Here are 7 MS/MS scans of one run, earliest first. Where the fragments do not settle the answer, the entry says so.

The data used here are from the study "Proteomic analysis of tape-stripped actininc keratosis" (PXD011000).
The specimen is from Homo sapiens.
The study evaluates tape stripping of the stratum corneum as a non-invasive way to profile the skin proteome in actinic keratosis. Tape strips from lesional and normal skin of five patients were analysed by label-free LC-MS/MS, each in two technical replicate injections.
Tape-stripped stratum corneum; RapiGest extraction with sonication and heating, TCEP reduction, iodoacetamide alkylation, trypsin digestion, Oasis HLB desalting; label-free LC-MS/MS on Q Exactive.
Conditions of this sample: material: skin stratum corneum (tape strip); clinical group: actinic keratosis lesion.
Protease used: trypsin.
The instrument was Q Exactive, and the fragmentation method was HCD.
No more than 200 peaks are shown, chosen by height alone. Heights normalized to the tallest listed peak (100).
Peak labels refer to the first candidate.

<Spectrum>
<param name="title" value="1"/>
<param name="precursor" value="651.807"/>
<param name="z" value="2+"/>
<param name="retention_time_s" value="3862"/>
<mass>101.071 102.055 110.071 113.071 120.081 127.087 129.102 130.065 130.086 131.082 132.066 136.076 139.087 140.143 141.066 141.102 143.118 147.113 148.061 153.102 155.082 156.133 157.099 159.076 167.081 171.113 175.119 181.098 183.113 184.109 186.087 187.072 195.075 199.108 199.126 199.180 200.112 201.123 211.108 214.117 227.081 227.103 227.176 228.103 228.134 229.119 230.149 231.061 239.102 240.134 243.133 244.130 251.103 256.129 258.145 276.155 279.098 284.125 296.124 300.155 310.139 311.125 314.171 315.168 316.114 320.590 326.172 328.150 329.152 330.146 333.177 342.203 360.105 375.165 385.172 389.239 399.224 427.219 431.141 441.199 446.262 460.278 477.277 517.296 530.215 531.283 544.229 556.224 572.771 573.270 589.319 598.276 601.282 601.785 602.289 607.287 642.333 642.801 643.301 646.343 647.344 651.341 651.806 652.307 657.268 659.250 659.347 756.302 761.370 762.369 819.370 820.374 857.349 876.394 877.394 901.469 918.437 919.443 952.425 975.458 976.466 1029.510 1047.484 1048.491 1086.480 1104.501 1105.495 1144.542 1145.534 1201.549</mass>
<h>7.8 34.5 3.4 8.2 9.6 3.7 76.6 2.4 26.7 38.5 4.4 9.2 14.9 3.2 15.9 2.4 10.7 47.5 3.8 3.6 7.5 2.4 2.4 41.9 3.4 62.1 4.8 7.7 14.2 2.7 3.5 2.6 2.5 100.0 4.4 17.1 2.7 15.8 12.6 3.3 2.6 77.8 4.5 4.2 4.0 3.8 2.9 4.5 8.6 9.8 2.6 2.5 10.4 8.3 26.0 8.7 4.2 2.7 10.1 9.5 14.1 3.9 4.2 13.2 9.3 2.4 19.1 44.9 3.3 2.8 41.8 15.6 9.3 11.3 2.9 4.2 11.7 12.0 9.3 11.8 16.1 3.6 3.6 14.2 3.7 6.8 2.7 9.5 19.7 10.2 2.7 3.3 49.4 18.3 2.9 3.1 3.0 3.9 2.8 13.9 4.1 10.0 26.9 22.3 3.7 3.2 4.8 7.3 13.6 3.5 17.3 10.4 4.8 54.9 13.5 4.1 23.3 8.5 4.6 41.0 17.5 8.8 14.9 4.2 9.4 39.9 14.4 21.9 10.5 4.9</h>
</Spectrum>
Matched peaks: 147.113 [y1+], 333.177 [y2+], 446.262 [y3+], 517.296 [y4+], 646.343 [y5+], 761.370 [y6+], 876.394 [y7+], 975.458 [y8+], 1104.501 [y9+], 1201.549 [y10+], 601.282 [y10++], 199.108 [b2+], 328.150 [b3+], 427.219 [b4+], 657.268 [b6+], 857.349 [b8+], 129.102 [y1-H2O+], 130.086 [y1-NH3+], 315.168 [y2-H2O+], 1086.480 [y9-H2O+], 181.098 [b2-H2O+], 310.139 [b3-H2O+], 952.425 [b9-H2O+], 171.113 [a2+], 300.155 [a3+], 399.224 [a4+], 642.801 [precursor-H2O++], 651.806 [precursor++], 201.123 [EV-CO internal], 211.108 [EV-H2O internal], 227.103 [PE internal], 229.119 [EV internal], 231.061 [DD internal], 314.171 [EAL internal], 316.114 [DEA internal], 326.172 [PEV internal], 360.105 [DDE internal], 431.141 [DDEA internal], 441.199 [PEVD internal], 556.224 [PEVDD internal], 102.055 [E immonium], 200.112 [b2+ isotope], 329.152 [b3+ isotope], 601.785 [y10++ isotope], 602.289 [y10++ 2nd isotope], 643.301 [precursor-H2O++ isotope], 647.344 [y5+ isotope], 652.307 [precursor++ isotope], 762.369 [y6+ isotope], 877.394 [y7+ isotope], 976.466 [y8+ isotope], 1105.495 [y9+ isotope]
Best candidate: TPEVDDEALE(+57.02)K (more likely than not, 75%)
Observed mass: 1301.599 Da

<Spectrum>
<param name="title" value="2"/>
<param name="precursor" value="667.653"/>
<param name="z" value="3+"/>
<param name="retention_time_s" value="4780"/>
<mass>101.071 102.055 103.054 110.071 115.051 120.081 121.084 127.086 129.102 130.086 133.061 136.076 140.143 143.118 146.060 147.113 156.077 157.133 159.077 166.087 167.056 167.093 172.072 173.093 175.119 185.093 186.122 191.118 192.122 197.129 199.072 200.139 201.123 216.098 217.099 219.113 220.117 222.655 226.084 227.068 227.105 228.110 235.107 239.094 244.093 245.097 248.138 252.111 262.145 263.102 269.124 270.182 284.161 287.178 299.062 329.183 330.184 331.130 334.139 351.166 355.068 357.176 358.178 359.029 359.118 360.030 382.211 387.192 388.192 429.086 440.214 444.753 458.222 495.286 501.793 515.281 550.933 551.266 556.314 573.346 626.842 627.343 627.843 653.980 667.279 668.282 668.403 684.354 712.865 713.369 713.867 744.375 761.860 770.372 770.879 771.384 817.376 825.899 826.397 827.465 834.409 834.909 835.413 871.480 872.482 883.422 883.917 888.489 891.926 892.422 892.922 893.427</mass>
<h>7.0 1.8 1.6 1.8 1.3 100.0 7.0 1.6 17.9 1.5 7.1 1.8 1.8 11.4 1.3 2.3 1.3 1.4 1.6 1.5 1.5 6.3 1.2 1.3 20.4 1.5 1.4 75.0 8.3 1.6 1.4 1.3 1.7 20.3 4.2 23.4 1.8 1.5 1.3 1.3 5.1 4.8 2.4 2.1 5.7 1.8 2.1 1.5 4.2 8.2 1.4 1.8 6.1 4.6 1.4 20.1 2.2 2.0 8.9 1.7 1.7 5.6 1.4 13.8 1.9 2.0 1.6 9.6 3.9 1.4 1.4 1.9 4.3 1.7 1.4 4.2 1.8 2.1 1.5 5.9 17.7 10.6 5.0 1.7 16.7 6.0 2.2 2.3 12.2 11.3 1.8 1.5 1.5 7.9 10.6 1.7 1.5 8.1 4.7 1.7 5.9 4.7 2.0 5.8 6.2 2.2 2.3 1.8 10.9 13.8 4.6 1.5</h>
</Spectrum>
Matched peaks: 175.119 [y1+], 222.655 [y3++], 573.346 [y4+], 287.178 [y4++], 888.489 [y7+], 444.753 [y7++], 626.842 [y10++], 684.354 [y11++], 712.865 [y12++], 770.372 [y13++], 834.409 [y14++], 891.926 [y15++], 219.113 [b2+], 334.139 [b3+], 761.860 [y13-NH3++], 825.899 [y14-NH3++], 191.118 [a2+], 201.123 [TV internal], 216.098 [DQ-CO internal], 235.107 [FD-CO internal], 244.093 [DQ internal], 252.111 [GH(+57.02) internal], 263.102 [FD internal], 359.118 [DQD internal], 101.071 [Q immonium], 102.055 [E immonium], 110.071 [H immonium], 120.081 [F immonium], 121.084 [F immonium isotope], 192.122 [a2+ isotope], 217.099 [DQ-CO internal isotope], 220.117 [b2+ isotope], 245.097 [DQ internal isotope], 627.343 [y10++ isotope], 627.843 [y10++ 2nd isotope], 713.369 [y12++ isotope], 713.867 [y12++ 2nd isotope], 770.879 [y13++ isotope], 771.384 [y13++ 2nd isotope], 826.397 [y14-NH3++ isotope], 834.909 [y14++ isotope], 835.413 [y14++ 2nd isotope], 892.422 [y15++ isotope], 892.922 [y15++ 2nd isotope], 893.427 [y15++ 3rd isotope]
Best candidate: AFDQDGDGH(+57.02)ITVDELRR (more likely than not, 70%)
Observed mass: 1999.937 Da

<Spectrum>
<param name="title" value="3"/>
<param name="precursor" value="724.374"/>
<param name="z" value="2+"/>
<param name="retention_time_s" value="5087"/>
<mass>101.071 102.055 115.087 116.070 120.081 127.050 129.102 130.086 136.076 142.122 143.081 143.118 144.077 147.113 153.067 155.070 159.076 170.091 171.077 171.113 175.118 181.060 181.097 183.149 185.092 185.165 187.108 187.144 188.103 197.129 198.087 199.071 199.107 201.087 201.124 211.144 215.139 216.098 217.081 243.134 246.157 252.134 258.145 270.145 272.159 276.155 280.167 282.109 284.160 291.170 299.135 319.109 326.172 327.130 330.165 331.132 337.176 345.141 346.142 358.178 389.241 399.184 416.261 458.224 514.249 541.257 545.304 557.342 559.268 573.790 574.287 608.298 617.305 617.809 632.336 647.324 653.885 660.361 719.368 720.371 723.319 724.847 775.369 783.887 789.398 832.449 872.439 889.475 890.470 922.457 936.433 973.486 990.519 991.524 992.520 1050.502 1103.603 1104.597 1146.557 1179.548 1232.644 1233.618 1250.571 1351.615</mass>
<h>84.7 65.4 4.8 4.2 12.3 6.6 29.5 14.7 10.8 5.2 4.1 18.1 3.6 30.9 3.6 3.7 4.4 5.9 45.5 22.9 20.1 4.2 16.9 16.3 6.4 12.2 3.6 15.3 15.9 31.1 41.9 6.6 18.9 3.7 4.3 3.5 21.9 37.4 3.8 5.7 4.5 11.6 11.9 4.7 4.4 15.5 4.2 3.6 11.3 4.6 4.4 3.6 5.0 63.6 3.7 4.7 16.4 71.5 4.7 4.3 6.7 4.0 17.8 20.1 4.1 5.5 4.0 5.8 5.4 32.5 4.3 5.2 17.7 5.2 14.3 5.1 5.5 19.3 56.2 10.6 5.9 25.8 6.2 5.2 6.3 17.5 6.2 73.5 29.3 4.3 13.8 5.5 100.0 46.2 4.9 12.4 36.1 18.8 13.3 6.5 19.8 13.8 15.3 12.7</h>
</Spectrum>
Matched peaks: 175.118 [y1+], 246.157 [y2+], 416.261 [y4+], 545.304 [y5+], 632.336 [y6+], 719.368 [y7+], 832.449 [y8+], 889.475 [y9+], 990.519 [y10+], 1103.603 [y11+], 1232.644 [y12+], 216.098 [b2+], 345.141 [b3+], 458.224 [b4+], 559.268 [b5+], 872.439 [y9-NH3+], 973.486 [y10-NH3+], 198.087 [b2-H2O+], 327.130 [b3-H2O+], 541.257 [b5-H2O+], 101.071 [a1+], 188.103 [a2+], 143.118 [GL-CO internal], 159.076 [TG internal], 171.113 [GL internal], 187.144 [IT-CO internal], 197.129 [IT-H2O internal], 199.071 [SE-H2O internal], 201.124 [LS internal], 215.139 [IT internal], 217.081 [SE internal], 243.134 [EI internal], 258.145 [GLS internal], 272.159 [ITG internal], 330.165 [SEI internal], 102.055 [E immonium], 346.142 [b3+ isotope], 720.371 [y7+ isotope], 890.470 [y9+ isotope], 991.524 [y10+ isotope], 992.520 [y10+ 2nd isotope], 1104.597 [y11+ isotope]
Best candidate: (+57.02)-ASEITGLSSEGLAR (more likely than not, 70%)
Observed mass: 1446.733 Da

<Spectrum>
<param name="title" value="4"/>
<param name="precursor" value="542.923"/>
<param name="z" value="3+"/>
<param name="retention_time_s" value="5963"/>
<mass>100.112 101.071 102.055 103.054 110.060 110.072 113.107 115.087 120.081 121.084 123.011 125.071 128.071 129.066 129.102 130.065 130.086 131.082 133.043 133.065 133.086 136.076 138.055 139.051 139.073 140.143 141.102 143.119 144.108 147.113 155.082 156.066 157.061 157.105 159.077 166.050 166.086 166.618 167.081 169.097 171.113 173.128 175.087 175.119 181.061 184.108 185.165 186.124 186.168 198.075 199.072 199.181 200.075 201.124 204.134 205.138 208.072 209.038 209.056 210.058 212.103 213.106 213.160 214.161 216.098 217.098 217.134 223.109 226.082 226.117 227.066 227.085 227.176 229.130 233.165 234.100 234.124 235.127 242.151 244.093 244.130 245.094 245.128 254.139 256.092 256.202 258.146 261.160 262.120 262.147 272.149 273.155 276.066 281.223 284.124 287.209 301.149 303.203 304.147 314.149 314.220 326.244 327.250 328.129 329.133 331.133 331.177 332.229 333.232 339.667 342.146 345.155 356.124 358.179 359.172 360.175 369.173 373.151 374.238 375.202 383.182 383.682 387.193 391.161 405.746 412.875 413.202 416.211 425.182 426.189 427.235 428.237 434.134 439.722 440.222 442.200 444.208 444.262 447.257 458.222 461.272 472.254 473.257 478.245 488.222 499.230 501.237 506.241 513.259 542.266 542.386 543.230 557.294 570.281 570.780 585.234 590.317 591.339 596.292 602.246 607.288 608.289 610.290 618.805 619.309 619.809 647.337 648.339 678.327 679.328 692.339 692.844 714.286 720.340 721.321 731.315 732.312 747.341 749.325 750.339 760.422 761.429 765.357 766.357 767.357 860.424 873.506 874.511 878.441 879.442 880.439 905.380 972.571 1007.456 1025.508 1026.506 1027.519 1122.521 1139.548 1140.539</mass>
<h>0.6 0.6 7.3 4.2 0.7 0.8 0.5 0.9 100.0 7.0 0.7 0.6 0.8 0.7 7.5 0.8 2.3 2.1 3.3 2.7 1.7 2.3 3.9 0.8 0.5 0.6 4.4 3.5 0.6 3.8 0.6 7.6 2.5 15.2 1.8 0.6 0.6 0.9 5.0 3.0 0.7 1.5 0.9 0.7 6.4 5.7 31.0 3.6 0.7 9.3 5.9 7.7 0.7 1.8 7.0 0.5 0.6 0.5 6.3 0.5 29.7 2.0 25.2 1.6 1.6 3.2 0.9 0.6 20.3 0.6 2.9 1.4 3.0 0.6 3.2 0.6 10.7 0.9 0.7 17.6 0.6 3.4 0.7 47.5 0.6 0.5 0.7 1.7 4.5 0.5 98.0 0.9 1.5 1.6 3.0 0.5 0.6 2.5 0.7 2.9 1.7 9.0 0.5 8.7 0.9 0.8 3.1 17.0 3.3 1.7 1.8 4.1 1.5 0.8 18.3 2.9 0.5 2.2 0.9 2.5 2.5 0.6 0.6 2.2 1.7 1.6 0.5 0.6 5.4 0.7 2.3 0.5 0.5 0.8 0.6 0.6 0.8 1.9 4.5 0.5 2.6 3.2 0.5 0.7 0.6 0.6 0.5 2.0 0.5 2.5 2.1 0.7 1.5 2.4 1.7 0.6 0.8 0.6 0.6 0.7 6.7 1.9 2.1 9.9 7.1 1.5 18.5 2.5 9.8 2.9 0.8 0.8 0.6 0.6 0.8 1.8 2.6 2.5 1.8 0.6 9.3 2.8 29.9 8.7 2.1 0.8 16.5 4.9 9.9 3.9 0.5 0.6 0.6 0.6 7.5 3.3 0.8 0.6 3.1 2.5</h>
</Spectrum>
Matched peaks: 147.113 [y1+], 332.229 [y2+], 166.618 [y2++], 447.257 [y3+], 607.288 [y4+], 304.147 [y4++], 678.327 [y5+], 339.667 [y5++], 765.357 [y6+], 383.182 [y6++], 878.441 [y7+], 439.722 [y7++], 1025.508 [y8+], 513.259 [y8++], 1139.548 [y9+], 570.281 [y9++], 618.805 [y10++], 412.875 [y10+++], 692.339 [y11++], 244.093 [b2+], 391.161 [b3+], 749.325 [b6+], 129.102 [y1-H2O+], 130.086 [y1-NH3+], 314.220 [y2-H2O+], 747.341 [y6-H2O+], 860.424 [y7-H2O+], 1122.521 [y9-NH3+], 610.290 [y10-NH3++], 226.082 [b2-H2O+], 227.066 [b2-NH3+], 373.151 [b3-H2O+], 585.234 [b5-NH3+], 731.315 [b6-H2O+], 102.055 [a1+], 216.098 [a2+], 359.172 [NFP internal], 375.202 [NFL internal], 434.134 [SAC(+57.02)D internal], 472.254 [PNFL internal], 506.241 [FPNF internal], 120.081 [F immonium], 133.043 [C(cam) immonium], 121.084 [F immonium isotope], 227.085 [b2-H2O+ isotope], 245.094 [b2+ isotope], 333.232 [y2+ isotope], 360.175 [NFP internal isotope], 383.682 [y6++ isotope], 440.222 [y7++ isotope], 473.257 [PNFL internal isotope], 570.780 [y9++ isotope], 608.289 [y4+ isotope], 619.309 [y10++ isotope], 619.809 [y10++ 2nd isotope], 679.328 [y5+ isotope], 692.844 [y11++ isotope], 766.357 [y6+ isotope], 767.357 [y6+ 2nd isotope], 879.442 [y7+ isotope], 880.439 [y7+ 2nd isotope], 1026.506 [y8+ isotope], 1027.519 [y8+ 2nd isotope]
Best candidate: ENFPNFLSAC(+57.02)DK(+57.02)K (more likely than not, 70%)
Observed mass: 1625.747 Da

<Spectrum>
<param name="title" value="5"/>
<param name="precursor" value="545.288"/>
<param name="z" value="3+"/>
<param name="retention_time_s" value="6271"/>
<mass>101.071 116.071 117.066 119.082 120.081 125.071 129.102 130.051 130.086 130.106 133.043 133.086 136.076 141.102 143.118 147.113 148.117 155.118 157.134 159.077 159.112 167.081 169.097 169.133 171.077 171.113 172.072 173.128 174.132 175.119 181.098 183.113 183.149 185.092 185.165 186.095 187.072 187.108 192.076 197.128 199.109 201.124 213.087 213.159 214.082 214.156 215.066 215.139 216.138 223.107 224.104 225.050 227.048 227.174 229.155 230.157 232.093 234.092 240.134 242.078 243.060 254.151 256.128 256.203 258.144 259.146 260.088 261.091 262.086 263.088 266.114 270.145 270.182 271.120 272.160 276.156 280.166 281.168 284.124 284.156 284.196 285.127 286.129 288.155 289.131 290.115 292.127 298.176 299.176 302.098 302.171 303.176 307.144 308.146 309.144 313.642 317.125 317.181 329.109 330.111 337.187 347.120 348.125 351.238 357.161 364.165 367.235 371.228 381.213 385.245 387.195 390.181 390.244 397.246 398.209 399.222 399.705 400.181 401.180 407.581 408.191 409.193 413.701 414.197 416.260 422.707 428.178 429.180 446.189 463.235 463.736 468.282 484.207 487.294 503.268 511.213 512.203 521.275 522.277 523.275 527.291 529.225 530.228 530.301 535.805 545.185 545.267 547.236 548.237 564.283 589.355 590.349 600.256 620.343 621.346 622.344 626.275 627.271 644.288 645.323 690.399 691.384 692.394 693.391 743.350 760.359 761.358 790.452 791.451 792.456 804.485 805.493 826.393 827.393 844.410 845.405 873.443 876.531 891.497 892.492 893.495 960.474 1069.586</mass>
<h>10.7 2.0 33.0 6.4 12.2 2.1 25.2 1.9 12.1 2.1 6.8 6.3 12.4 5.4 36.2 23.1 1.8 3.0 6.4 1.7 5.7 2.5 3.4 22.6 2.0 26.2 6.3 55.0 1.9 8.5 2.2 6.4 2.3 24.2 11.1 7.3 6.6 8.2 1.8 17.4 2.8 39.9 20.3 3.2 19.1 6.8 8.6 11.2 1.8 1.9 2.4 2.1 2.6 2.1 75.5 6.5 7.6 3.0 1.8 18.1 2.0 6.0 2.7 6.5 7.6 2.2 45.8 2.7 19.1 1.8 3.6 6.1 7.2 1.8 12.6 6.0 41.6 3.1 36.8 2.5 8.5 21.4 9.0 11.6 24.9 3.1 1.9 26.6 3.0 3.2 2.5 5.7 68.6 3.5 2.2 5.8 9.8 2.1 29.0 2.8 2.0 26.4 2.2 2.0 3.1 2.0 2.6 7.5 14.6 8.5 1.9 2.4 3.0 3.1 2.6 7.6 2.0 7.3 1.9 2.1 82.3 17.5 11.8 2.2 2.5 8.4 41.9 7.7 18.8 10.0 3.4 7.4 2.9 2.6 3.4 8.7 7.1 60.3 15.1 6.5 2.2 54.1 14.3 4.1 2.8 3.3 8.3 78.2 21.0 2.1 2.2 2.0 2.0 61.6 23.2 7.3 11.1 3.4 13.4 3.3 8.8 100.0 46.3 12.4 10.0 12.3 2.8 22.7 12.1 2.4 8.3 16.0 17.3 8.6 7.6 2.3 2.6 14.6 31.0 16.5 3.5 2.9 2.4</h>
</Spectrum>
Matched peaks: 147.113 [y1+], 307.144 [y2+], 408.191 [y3+], 521.275 [y4+], 620.343 [y5+], 691.384 [y6+], 790.452 [y7+], 891.497 [y8+], 260.088 [b2+], 347.120 [b3+], 446.189 [b4+], 547.236 [b5+], 644.288 [b6+], 743.350 [b7+], 844.410 [b8+], 129.102 [y1-H2O+], 130.086 [y1-NH3+], 289.131 [y2-H2O+], 290.115 [y2-NH3+], 390.181 [y3-H2O+], 503.268 [y4-H2O+], 337.187 [y6-H2O++], 535.805 [y10-NH3++], 242.078 [b2-H2O+], 329.109 [b3-H2O+], 428.178 [b4-H2O+], 529.225 [b5-H2O+], 626.275 [b6-H2O+], 826.393 [b8-H2O+], 117.066 [a1+], 232.093 [a2+], 143.118 [VA-CO internal], 159.112 [SV-CO internal], 169.097 [SV-H2O internal], 169.133 [PV-CO internal], 171.113 [VA internal], 173.128 [VT-CO internal], 181.098 [TP-H2O internal], 183.113 [VT-H2O internal], 185.165 [VI-CO internal], 187.108 [SV internal], 197.128 [PV internal], 199.109 [TP internal], 201.124 [VT internal], 213.159 [VI internal], 215.139 [IT internal], 234.092 [TC(+57.02)-CO internal], 254.151 [TVA-H2O internal], 262.086 [TC(+57.02) internal], 270.145 [SVT-H2O internal], 270.182 [VAV internal], 272.160 [TVA internal], 280.166 [VTP-H2O internal], 284.196 [AVI internal], 288.155 [SVT internal], 298.176 [VTP internal], 371.228 [VTVA internal], 385.245 [AVIT internal], 397.246 [VTPV internal], 399.222 [TPVT internal], 468.282 [PVTVA internal], 133.043 [C(cam) immonium], 130.106 [y1-H2O+ isotope], 148.117 [y1+ isotope], 174.132 [VT-CO internal isotope], 261.091 [b2+ isotope], 263.088 [TC(+57.02) internal isotope], 281.168 [VTP-H2O internal isotope], 299.176 [VTP internal isotope], 308.146 [y2+ isotope], 330.111 [b3-H2O+ isotope], 348.125 [b3+ isotope], 409.193 [y3+ isotope], 429.180 [b4-H2O+ isotope], 522.277 [y4+ isotope], 523.275 [y4+ 2nd isotope], 530.228 [b5-H2O+ isotope], 548.237 [b5+ isotope], 621.346 [y5+ isotope], 622.344 [y5+ 2nd isotope], 692.394 [y6+ isotope], 693.391 [y6+ 2nd isotope], 791.451 [y7+ isotope], 792.456 [y7+ 2nd isotope], 827.393 [b8-H2O+ isotope], 892.492 [y8+ isotope], 893.495 [y8+ 2nd isotope]
Best candidate: (+57.02)-SDSVTPVTVAVITC(+57.02)K (more likely than not, 70%)
Observed mass: 1632.842 Da

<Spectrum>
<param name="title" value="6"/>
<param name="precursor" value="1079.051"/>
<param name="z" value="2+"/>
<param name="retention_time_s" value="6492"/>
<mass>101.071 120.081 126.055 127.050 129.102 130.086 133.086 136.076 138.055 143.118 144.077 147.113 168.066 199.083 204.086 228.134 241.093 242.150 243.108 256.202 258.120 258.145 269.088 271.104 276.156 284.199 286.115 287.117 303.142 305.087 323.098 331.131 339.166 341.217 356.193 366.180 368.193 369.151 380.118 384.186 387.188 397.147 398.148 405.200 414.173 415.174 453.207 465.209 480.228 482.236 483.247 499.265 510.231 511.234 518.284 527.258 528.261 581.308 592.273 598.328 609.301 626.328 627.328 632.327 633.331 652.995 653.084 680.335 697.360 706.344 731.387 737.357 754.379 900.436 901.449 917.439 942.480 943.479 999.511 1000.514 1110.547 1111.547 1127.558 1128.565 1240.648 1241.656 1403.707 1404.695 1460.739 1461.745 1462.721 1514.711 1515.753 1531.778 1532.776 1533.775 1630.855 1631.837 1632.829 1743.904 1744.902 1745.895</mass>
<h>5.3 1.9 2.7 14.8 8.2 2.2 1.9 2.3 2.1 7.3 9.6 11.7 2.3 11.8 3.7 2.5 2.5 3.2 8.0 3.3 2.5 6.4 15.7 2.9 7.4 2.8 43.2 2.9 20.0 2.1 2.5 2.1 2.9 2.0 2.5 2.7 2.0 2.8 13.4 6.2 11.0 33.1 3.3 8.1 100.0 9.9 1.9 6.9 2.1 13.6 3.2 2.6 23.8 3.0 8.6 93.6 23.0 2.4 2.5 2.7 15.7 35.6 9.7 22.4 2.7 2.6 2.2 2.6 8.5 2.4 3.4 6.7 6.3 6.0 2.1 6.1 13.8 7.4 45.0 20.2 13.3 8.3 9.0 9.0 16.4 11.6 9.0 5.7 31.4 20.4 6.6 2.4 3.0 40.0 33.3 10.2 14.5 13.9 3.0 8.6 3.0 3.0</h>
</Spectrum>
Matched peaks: 147.113 [y1+], 276.156 [y2+], 405.200 [y3+], 518.284 [y4+], 632.327 [y5+], 731.387 [y6+], 942.480 [y8+], 999.511 [y9+], 1127.558 [y10+], 1240.648 [y11+], 1403.707 [y12+], 1460.739 [y13+], 1531.778 [y14+], 1630.855 [y15+], 1743.904 [y16+], 286.115 [b2+], 414.173 [b3+], 527.258 [b4+], 626.328 [b5+], 697.360 [b6+], 754.379 [b7+], 917.439 [b8+], 129.102 [y1-H2O+], 130.086 [y1-NH3+], 258.145 [y2-H2O+], 387.188 [y3-H2O+], 1110.547 [y10-NH3+], 269.088 [b2-NH3+], 397.147 [b3-NH3+], 510.231 [b4-NH3+], 609.301 [b5-NH3+], 680.335 [b6-NH3+], 737.357 [b7-NH3+], 900.436 [b8-NH3+], 144.077 [a1+], 258.120 [a2+], 499.265 [a4+], 598.328 [a5+], 228.134 [NL internal], 242.150 [QL internal], 243.108 [NQ internal], 284.199 [LVA internal], 341.217 [QLV internal], 356.193 [NQL internal], 368.193 [GPNV internal], 101.071 [Q immonium], 136.076 [Y immonium], 287.117 [b2+ isotope], 398.148 [b3-NH3+ isotope], 415.174 [b3+ isotope], 511.234 [b4-NH3+ isotope], 528.261 [b4+ isotope], 627.328 [b5+ isotope], 633.331 [y5+ isotope], 943.479 [y8+ isotope], 1000.514 [y9+ isotope], 1111.547 [y10-NH3+ isotope], 1128.565 [y10+ isotope], 1241.656 [y11+ isotope], 1461.745 [y13+ isotope], 1532.776 [y14+ isotope], 1533.775 [y14+ 2nd isotope], 1744.902 [y16+ isotope], 1745.895 [y16+ 2nd isotope]
Best candidate: (+57.02)-NNQLVAGYLQGPNVNLEEK (less likely, 30%)
Observed mass: 2156.087 Da

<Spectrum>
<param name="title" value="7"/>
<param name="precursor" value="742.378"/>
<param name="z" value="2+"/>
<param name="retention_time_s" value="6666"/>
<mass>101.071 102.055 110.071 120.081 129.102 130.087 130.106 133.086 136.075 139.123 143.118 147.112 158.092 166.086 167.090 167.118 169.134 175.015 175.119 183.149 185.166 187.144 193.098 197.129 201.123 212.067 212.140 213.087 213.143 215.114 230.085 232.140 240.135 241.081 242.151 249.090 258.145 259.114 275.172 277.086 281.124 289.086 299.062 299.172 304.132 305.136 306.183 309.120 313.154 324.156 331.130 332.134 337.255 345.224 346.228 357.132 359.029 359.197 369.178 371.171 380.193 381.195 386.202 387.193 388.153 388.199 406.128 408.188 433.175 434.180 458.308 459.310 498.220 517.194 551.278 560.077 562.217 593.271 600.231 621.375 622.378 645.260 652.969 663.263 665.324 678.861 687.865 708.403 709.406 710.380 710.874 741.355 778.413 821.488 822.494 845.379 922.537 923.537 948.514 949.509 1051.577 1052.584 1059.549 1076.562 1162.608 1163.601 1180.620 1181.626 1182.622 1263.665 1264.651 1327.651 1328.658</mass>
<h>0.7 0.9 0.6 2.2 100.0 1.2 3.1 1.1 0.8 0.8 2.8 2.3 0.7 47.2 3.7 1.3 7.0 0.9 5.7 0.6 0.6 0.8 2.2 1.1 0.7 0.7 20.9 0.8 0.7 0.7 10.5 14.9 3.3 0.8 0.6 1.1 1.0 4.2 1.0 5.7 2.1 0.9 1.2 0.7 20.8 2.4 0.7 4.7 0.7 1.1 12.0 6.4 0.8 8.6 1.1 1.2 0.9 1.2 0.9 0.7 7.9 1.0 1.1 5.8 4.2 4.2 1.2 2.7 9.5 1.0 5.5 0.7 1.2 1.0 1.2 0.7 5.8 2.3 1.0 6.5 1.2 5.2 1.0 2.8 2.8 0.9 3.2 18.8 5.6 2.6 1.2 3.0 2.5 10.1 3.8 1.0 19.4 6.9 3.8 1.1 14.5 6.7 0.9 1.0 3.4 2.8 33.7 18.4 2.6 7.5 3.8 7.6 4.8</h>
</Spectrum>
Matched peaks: 175.119 [y1+], 232.140 [y2+], 345.224 [y3+], 458.308 [y4+], 621.375 [y5+], 708.403 [y6+], 821.488 [y7+], 922.537 [y8+], 1051.577 [y9+], 1180.620 [y10+], 1327.651 [y11+], 304.132 [b2+], 433.175 [b3+], 562.217 [b4+], 663.263 [b5+], 158.092 [y1-NH3+], 215.114 [y2-NH3+], 1162.608 [y10-H2O+], 1263.665 [y11-CH4SO+], 240.135 [b2-CH4SO+], 369.178 [b3-CH4SO+], 498.220 [b4-CH4SO+], 645.260 [b5-H2O+], 129.102 [a1+], 710.380 [precursor-CH4SO++], 201.123 [LS internal], 249.090 [M(+15.99)E-CO internal], 277.086 [M(+15.99)E internal], 406.128 [M(+15.99)EE internal], 102.055 [E immonium], 136.075 [Y immonium], 130.106 [a1+ isotope], 305.136 [b2+ isotope], 346.228 [y3+ isotope], 434.180 [b3+ isotope], 459.310 [y4+ isotope], 622.378 [y5+ isotope], 709.406 [y6+ isotope], 822.494 [y7+ isotope], 923.537 [y8+ isotope], 1052.584 [y9+ isotope], 1181.626 [y10+ isotope], 1182.622 [y10+ 2nd isotope], 1328.658 [y11+ isotope]
Best candidate: (+57.02)-VM(+15.99)EETLSYLLGR (highly likely, 85%)
Chemical formula: C64H106N16O22S
Bond coverage: 11 of 11
Protein's organism: Homo sapiens
Observed mass: 1482.741 Da